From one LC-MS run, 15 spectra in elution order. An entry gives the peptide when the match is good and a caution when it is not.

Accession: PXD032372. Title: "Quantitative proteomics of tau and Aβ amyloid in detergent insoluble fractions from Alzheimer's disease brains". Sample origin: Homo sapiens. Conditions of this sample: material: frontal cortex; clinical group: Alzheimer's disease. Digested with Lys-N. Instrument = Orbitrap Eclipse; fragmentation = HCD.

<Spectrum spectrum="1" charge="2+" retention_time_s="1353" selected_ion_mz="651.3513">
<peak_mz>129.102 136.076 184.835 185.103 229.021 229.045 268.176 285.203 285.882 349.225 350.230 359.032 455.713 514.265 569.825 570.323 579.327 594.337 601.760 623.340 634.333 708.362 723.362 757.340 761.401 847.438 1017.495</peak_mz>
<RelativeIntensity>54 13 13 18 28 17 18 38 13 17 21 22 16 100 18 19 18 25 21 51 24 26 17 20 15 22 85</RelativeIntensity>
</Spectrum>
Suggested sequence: KRPPDEQRLY (90%)
Mass error: -0.6 ppm
Backbone bonds with an ion: 3 of 9
Protein's organism: Homo sapiens
Observed mass: 1300.688 Da
Fragment matches: 579.327 y4, 708.362 y5, 1017.495 y8, 285.203 b2, 594.337 b5, 268.176 b2-17, 136.076 imm Y

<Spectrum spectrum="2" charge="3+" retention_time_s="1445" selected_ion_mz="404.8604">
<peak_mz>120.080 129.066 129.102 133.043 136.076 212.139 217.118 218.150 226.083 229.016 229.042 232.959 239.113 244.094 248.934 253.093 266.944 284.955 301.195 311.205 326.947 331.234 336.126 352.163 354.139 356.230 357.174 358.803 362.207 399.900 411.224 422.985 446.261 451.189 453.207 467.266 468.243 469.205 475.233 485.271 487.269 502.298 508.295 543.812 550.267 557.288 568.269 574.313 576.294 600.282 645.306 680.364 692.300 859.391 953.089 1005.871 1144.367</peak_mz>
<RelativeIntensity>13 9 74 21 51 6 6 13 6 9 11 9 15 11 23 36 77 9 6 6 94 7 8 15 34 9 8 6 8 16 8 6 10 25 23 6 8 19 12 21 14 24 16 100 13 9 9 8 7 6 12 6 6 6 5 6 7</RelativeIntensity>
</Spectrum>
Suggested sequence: KLNEC[Carbamidomethyl]VDHTP (90%)
Mass error: -0.9 ppm
Backbone bonds with an ion: 6 of 9
Protein's organism: Homo sapiens
Observed mass: 1211.559 Da
Fragment matches: 217.118 y2, 469.205 y4, 568.269 y5, 356.230 b3, 485.271 b4, 645.306 b5, 859.391 b7, 451.189 y4-18, 550.267 y5-18, 467.266 b4-18, 468.243 b4-17, 133.043 imm C(cam)

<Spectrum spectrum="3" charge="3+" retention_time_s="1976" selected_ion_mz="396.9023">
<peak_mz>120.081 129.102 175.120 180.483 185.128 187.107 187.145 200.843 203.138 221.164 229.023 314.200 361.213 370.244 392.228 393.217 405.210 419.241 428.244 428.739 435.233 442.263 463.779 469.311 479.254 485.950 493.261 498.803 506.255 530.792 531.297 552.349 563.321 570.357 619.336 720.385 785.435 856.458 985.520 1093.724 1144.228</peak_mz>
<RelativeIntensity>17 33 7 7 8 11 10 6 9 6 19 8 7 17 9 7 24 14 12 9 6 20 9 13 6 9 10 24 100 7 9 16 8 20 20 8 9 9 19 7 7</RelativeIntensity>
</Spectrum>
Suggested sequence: KQLVTITTRE (99%)
Mass error: -1.9 ppm
Backbone bonds with an ion: 5 of 9
Protein's organism: Homo sapiens
Observed mass: 1187.685 Da
Fragment matches: 405.210 y3, 506.255 y4, 619.336 y5, 720.385 y6, 370.244 b3, 469.311 b4, 570.357 b5, 120.081 b2-18^2, 552.349 b5-18, 442.263 internal QLVT

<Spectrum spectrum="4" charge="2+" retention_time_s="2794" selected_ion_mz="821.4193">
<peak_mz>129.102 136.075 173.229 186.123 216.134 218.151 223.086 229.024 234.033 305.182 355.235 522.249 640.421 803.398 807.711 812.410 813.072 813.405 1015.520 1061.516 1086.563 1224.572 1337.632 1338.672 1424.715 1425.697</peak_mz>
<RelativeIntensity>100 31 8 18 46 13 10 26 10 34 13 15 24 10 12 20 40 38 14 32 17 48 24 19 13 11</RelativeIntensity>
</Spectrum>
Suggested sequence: KGLSTEDATSAYISKA (90%)
Mass error: -1.0 ppm
Backbone bonds with an ion: 5 of 15
Protein's organism: Homo sapiens
Observed mass: 1640.824 Da
Fragment matches: 218.151 y2, 305.182 y3, 186.123 b2, 1061.516 b11, 1224.572 b12, 1337.632 b13, 1424.715 b14, 522.249 b11-18^2, 812.410 p-18^2, 136.075 imm Y

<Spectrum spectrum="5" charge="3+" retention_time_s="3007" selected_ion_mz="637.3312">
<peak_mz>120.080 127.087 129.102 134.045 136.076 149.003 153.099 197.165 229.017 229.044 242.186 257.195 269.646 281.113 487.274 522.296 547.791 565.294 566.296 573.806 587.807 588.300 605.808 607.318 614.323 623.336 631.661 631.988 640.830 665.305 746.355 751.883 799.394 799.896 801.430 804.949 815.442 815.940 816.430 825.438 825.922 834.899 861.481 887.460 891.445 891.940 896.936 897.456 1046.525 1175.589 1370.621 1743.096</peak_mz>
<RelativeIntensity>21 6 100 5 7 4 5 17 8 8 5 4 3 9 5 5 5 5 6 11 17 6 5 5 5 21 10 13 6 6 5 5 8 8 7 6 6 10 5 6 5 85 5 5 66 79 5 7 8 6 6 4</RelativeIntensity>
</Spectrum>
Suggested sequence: KIAARIYEENDRAVFD (90%)
Mass error: +1.3 ppm
Backbone bonds with an ion: 6 of 15
Protein's organism: Homo sapiens
Observed mass: 1908.972 Da
Fragment matches: 134.045 y1, 281.113 y2, 607.318 y5, 1370.621 y11, 834.899 y14^2, 891.445 y15^2, 242.186 b2, 815.442 b14^2, 631.661 p-17^3, 120.080 imm F, 136.076 imm Y, 815.940 b14^2 iso1, 891.940 y15^2 iso1

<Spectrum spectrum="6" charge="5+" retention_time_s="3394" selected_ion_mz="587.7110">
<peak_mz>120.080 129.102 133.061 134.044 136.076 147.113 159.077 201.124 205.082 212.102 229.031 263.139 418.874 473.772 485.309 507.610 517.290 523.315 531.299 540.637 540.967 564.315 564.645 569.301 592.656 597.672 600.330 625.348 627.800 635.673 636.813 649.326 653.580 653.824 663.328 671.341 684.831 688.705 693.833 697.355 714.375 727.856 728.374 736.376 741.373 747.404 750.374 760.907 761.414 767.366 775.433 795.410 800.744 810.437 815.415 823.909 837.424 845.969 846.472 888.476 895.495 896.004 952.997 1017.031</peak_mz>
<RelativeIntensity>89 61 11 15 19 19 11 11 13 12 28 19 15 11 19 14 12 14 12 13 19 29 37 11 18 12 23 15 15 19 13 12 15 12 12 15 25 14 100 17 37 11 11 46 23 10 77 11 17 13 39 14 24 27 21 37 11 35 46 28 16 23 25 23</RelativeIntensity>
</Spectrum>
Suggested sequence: KGIIDSTVGEHRQVVAVTGDGTNDGPALK (90%)
Mass error: -0.7 ppm
Backbone bonds with an ion: 10 of 28
Protein's organism: Homo sapiens
Observed mass: 2933.519 Da
Fragment matches: 147.113 y1, 485.309 y5, 600.330 y6, 714.375 y7, 815.415 y8, 569.301 b11^2, 760.907 b14^2, 507.610 b14^3, 810.437 b15^2, 540.637 b15^3, 845.969 b16^2, 564.315 b16^3, 895.495 b17^2, 129.102 y1-18, 697.355 y7-17, 649.326 y14-18^2, 540.967 b15^3 iso1, 564.645 b16^3 iso1, 761.414 b14^2 iso1, 846.472 b16^2 iso1, 896.004 b17^2 iso1

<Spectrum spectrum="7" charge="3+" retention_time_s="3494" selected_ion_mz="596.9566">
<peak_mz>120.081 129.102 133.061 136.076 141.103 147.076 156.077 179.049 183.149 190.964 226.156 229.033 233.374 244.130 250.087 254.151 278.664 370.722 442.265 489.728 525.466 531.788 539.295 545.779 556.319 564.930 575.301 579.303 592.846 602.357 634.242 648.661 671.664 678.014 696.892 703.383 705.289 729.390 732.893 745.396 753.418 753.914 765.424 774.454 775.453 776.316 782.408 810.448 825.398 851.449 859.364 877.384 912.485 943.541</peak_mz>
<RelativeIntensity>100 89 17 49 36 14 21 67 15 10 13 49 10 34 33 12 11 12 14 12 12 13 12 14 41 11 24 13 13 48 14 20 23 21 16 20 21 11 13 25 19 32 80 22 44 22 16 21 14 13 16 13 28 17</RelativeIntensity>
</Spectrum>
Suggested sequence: KEM[Oxidation]NDAATFYTNRVL (90%)
Mass error: -1.8 ppm
Backbone bonds with an ion: 6 of 14
Protein's organism: Homo sapiens
Observed mass: 1787.848 Da
Fragment matches: 602.357 y5, 765.424 y6, 912.485 y7, 634.242 b5, 705.289 b6, 776.316 b7, 877.384 b8, 859.364 b8-18, 120.081 imm F, 136.076 imm Y

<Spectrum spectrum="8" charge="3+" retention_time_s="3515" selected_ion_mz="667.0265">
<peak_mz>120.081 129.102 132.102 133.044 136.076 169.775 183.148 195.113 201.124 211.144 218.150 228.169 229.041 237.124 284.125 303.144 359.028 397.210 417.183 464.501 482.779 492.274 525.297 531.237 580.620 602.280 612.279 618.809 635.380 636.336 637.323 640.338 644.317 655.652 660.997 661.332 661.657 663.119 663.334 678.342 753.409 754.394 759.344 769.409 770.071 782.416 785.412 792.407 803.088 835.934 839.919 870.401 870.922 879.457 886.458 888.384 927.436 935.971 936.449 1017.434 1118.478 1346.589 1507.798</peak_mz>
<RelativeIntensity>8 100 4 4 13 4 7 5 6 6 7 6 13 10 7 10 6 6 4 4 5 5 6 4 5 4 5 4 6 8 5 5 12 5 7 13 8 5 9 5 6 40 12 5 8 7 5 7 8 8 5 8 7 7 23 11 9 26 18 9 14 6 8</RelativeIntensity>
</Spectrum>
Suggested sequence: KVTYPEENRIFYLQAK (90%)
Mass error: +0.1 ppm
Backbone bonds with an ion: 6 of 15
Protein's organism: Homo sapiens
Observed mass: 1998.058 Da
Fragment matches: 218.150 y2, 769.409 y6, 1507.798 y12, 754.394 y12^2, 835.934 y13^2, 886.458 y14^2, 935.971 y15^2, 228.169 b2, 492.274 b4, 129.102 y1-18, 201.124 y2-17, 211.144 b2-17, 120.081 imm F, 136.076 imm Y

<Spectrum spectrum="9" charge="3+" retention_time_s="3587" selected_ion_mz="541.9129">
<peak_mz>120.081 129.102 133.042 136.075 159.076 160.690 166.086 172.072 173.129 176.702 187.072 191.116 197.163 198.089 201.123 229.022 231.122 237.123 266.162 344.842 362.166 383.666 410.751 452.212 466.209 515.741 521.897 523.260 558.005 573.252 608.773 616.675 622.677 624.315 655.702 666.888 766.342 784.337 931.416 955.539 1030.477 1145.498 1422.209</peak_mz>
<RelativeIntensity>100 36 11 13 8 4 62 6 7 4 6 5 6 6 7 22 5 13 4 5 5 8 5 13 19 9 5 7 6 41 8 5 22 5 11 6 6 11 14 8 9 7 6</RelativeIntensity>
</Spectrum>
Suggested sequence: KHDAATC[Carbamidomethyl]FVDAGNAF (99%)
Mass error: +1.3 ppm
Backbone bonds with an ion: 10 of 14
Protein's organism: Homo sapiens
Observed mass: 1622.717 Da
Fragment matches: 166.086 y1, 237.123 y2, 266.162 b2, 523.260 b5, 624.315 b6, 784.337 b7, 931.416 b8, 466.209 b8^2, 1030.477 b9, 515.741 b9^2, 1145.498 b10, 573.252 b10^2, 608.773 b11^2, 766.342 b7-18, 383.666 b7-18^2, 159.076 internal DA-28, 172.072 internal GN, 187.072 internal DA, 120.081 imm F, 133.042 imm C(cam)

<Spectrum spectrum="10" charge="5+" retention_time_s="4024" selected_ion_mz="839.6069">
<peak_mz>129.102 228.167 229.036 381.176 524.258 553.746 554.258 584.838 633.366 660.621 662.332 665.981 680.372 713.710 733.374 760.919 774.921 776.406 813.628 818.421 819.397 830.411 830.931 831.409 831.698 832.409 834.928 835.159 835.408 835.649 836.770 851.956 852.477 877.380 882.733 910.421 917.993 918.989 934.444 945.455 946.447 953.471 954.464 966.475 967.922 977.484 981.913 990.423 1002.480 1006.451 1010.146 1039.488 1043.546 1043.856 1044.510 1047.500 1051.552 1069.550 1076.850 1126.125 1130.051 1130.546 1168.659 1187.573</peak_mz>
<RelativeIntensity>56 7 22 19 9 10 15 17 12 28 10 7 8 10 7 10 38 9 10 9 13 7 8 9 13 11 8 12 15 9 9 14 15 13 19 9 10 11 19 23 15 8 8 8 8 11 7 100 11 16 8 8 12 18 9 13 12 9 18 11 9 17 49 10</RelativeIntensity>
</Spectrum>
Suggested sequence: KVNRLLDSLEPPGEPGPSTNIPENDTVDGREEKSASDSSG (60%)
Observed mass: 4192.998 Da
Fragment matches: 877.380 y17^2, 990.423 y19^2, 660.621 y19^3, 882.733 y26^3, 228.167 b2, 1168.659 b10, 584.838 b10^2, 633.366 b11^2, 774.921 b14^2, 851.956 b16^2, 1051.552 b20^2, 981.913 y19-17^2, 381.176 internal EPPG, 554.258 internal PGPSTN

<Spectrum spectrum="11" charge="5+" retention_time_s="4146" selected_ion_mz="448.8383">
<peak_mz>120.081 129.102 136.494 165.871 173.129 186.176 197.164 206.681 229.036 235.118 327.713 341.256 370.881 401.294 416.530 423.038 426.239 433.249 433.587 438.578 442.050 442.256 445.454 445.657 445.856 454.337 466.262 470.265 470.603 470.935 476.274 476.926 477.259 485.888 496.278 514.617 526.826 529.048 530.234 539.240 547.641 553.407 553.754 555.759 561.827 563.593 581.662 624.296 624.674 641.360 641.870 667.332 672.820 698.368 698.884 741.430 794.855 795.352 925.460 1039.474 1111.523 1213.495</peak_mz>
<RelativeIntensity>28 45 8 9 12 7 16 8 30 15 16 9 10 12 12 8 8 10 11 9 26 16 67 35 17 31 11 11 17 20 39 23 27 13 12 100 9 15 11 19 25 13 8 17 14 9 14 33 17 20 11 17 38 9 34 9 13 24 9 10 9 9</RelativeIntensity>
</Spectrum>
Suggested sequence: KVLLVVDEPHADWAKC[Carbamidomethyl]FRG (99%)
Mass error: -0.9 ppm
Backbone bonds with an ion: 10 of 18
Protein's organism: Homo sapiens
Observed mass: 2239.155 Da
Fragment matches: 539.240 y4, 667.332 y5, 1039.474 y8, 555.759 y9^2, 624.296 y10^2, 416.530 y10^3, 672.820 y11^2, 794.855 y13^2, 530.234 y13^3, 341.256 b3, 454.337 b4, 553.407 b5, 120.081 imm F, 795.352 y13^2 iso1

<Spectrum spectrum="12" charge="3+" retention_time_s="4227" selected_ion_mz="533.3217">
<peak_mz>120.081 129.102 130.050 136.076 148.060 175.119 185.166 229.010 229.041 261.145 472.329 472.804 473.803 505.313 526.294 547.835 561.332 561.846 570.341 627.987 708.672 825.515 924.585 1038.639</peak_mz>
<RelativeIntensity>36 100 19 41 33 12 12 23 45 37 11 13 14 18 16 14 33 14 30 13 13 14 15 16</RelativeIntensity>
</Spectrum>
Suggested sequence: KIKAALEAVGGTVVLE (90%)
Mass error: -1.1 ppm
Backbone bonds with an ion: 6 of 15
Protein's organism: Homo sapiens
Observed mass: 1596.943 Da
Fragment matches: 148.060 y1, 261.145 y2, 825.515 b8, 924.585 b9, 1038.639 b11, 570.341 b12^2, 130.050 y1-18, 561.332 b12-18^2

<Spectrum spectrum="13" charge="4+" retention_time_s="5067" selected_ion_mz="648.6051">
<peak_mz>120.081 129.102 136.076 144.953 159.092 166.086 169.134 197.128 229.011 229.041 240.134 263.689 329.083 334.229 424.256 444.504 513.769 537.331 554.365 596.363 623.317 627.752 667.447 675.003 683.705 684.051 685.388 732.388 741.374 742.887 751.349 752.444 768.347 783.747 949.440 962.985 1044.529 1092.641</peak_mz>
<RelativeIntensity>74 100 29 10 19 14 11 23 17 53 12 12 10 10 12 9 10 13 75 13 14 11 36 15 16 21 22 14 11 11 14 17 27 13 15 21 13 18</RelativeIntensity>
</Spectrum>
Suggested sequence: KVVNIIPVIAKADTM[Oxidation]TLEEKSEF (60%)
Observed mass: 2590.391 Da
Fragment matches: 166.086 y1, 768.347 y6, 962.985 y17^2, 554.365 b5, 667.447 b6, 334.229 b6^2, 424.256 b4-17, 537.331 b5-17, 120.081 imm F

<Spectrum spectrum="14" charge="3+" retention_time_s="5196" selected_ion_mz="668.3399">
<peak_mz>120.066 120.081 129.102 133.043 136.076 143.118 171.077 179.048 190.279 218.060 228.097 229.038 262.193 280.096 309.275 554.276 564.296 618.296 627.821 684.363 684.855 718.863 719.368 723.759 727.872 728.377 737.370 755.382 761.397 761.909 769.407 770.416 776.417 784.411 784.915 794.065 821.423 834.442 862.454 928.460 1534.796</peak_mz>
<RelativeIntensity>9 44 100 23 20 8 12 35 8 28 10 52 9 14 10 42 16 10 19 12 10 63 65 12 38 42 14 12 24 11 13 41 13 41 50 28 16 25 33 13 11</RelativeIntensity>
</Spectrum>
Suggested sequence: KRRTTDFSDFLSIVGC[Carbamidomethyl]T (90%)
Mass error: +1.8 ppm
Backbone bonds with an ion: 7 of 16
Protein's organism: Homo sapiens
Observed mass: 2001.998 Da
Fragment matches: 120.066 y1, 280.096 y2, 554.276 b9^2, 627.821 b10^2, 684.363 b11^2, 727.872 b12^2, 784.411 b13^2, 862.454 b15^2, 618.296 y6-18, 718.863 b12-18^2, 719.368 b12-17^2, 120.081 imm F, 133.043 imm C(cam), 728.377 b12^2 iso1, 784.915 b13^2 iso1

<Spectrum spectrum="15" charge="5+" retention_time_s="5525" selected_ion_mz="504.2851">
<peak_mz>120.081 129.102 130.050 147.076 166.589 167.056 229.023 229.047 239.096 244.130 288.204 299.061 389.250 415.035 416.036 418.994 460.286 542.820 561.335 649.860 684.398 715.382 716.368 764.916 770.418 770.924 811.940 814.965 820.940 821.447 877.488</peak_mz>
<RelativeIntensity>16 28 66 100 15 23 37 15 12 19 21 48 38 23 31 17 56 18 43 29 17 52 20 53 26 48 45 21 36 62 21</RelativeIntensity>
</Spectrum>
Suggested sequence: KLKEPSIKC[Carbamidomethyl]VDMVVSELTATIR (90%)
Mass error: +7.3 ppm
Backbone bonds with an ion: 8 of 21
Protein's organism: Homo sapiens
Observed mass: 2516.389 Da
Fragment matches: 288.204 y2, 389.250 y3, 460.286 y4, 561.335 y5, 542.820 b9^2, 649.860 b11^2, 715.382 b12^2, 764.916 b13^2